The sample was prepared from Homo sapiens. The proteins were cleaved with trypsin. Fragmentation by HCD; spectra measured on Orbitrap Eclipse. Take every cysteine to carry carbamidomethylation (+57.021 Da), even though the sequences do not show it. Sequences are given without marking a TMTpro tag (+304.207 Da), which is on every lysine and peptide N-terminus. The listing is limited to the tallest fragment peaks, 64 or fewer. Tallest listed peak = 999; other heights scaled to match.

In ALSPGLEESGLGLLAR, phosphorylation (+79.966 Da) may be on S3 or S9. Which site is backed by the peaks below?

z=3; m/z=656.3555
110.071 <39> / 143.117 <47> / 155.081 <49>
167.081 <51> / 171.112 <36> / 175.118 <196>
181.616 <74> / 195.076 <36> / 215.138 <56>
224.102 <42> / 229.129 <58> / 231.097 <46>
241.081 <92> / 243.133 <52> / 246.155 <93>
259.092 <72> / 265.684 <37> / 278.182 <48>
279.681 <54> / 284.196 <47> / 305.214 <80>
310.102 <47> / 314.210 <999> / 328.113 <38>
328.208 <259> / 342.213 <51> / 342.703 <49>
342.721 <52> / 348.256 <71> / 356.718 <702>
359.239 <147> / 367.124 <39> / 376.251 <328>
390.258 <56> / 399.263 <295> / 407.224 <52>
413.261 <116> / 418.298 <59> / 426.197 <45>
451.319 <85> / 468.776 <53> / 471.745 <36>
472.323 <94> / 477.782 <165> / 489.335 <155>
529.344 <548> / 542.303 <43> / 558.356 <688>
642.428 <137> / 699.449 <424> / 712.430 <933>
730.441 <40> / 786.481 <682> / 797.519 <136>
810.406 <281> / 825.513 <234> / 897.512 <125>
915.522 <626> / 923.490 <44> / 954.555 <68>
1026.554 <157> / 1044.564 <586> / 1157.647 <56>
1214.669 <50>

S3 bears the modification, and the peptide is ALS[+79.9663]PGLEESGLGLLAR. The ions y8 at 786.481, y9 at 915.522 and y10 at 1044.564 fit S3 and not S9.

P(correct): 99%
Matched peaks:
143.117 → internal-GL-CO
155.081 → internal-PG
171.112 → internal-GL
175.118 → y1
215.138 → internal-LE-CO
229.129 → y2-NH3
231.097 → internal-EE-CO
241.081 → internal-EE-H2O
243.133 → internal-LE
246.155 → y2
259.092 → internal-EE
284.196 → internal-LGL
305.214 → intact tag
342.213 → y3-NH3
348.256 → a1
359.239 → y3
376.251 → b1
472.323 → y4
489.335 → b2
529.344 → y5
558.356 → b3-H3PO4
642.428 → y6
699.449 → y7
712.430 → b5-H3PO4
786.481 → y8
810.406 → b5
825.513 → b6-H3PO4
897.512 → y9-H2O
915.522 → y9
923.490 → b6
954.555 → b7-H3PO4
1026.554 → y10-H2O
1044.564 → y10
1157.647 → y11
1214.669 → y12